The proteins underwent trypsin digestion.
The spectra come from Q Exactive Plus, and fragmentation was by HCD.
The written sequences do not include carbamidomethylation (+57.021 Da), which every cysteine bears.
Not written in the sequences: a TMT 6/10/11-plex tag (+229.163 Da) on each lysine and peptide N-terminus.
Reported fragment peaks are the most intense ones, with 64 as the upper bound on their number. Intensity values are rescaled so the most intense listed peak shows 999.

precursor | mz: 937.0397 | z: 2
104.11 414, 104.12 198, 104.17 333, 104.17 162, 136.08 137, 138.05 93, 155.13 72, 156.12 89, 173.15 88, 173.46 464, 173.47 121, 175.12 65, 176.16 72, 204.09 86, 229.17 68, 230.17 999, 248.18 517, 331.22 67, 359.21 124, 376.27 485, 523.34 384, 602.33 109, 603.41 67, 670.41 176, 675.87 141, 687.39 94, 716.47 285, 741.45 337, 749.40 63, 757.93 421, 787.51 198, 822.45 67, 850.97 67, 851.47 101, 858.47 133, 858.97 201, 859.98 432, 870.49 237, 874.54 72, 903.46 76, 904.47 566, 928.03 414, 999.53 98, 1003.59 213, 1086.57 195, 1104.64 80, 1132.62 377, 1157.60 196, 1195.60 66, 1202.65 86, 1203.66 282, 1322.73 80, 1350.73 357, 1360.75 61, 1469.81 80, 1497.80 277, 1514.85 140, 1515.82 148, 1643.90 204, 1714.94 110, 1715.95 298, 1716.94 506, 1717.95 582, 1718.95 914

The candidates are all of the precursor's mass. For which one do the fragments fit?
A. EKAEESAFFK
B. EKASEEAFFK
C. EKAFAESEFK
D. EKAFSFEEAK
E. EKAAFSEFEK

B - EKASEEAFFK.

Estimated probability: 99%
Peak labels: 230.17 tag ion; 331.22 a1; 359.21 b1; 376.27 y1; 523.34 y2; 602.33 b7^2; 670.41 y3; 675.87 b8^2; 716.47 b2; 741.45 y4; 749.40 b9^2; 757.93 y9^2; 787.51 b3; 870.49 y5; 874.54 b4; 928.03 parent-H2O^2; 999.53 y6; 1003.59 b5; 1086.57 y7; 1132.62 b6; 1157.60 y8; 1203.66 b7; 1322.73 a8; 1350.73 b8; 1469.81 a9; 1497.80 b9; 1514.85 y9